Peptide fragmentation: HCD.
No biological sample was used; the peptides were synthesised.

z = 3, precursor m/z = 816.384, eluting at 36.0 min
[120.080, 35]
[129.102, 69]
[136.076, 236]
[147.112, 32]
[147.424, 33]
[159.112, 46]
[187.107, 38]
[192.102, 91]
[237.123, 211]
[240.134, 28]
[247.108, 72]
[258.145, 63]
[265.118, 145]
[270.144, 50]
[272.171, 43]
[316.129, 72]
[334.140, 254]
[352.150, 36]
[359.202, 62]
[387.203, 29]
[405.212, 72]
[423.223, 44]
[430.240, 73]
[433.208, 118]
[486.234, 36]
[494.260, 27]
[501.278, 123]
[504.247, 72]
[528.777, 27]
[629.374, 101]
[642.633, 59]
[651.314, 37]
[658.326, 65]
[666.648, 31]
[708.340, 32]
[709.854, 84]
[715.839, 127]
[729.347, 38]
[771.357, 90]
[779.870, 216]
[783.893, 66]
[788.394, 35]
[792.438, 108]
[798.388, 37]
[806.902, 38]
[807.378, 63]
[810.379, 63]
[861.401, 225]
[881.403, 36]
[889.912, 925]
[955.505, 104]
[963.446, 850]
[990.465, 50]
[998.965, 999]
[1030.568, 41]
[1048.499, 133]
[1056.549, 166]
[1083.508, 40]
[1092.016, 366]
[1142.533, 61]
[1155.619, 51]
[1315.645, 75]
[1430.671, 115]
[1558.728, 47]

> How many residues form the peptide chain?
The peptide has 21 residues.

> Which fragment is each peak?
272.171 = y2 +PR, 359.202 = y3 +S, 430.240 = y4 +A, 501.278 = y5 +A, 629.374 = y6 +K, 792.438 = y7 +Y, 955.505 = y8 +Y, 1056.549 = y9 +T, 528.777 = y9^2, 1155.619 = y10 +V, 1315.645 = y11 +C[+57.0215], 658.326 = y11^2, 1430.671 = y12 +D, 715.839 = y12^2, 1558.728 = y13 +Q, 779.870 = y13^2, 861.401 = y14^2 +Y, 889.912 = y15^2 +G, 963.446 = y16^2 +F, 998.965 = y17^2 +A, 1048.499 = y18^2 +V, 1092.016 = y19^2 +S, 1142.533 = y20^2 +T, 265.118 = b2 +YT, 352.150 = b3 +S, 771.357 = y13-NH3^2, 881.403 = y15-NH3^2, 1083.508 = y19-NH3^2, 247.108 = b2-H2O, 334.140 = b3-H2O, 433.208 = b4-H2O, 504.247 = b5-H2O, 651.314 = b6-H2O, 708.340 = b7-H2O, 237.123 = a2, 810.379 = precursor-H2O^3, 159.112 = internal SV-CO, 187.107 = internal SV, 240.134 = internal SVA-H2O, 258.145 = internal SVA, 405.212 = internal SVAF, 120.080 = imm F, 136.076 = imm Y

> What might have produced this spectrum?
1. YTSVAFGYQDC[+57.0215]VTYYKAASPR (prob. 99%)

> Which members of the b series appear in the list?
b2 and b3.

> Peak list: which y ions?
y2, y3, y4, y5, y6, y7, y8, y9, y10, y11, y12, y13, y14, y15, y16, y17, y18, y19 and y20.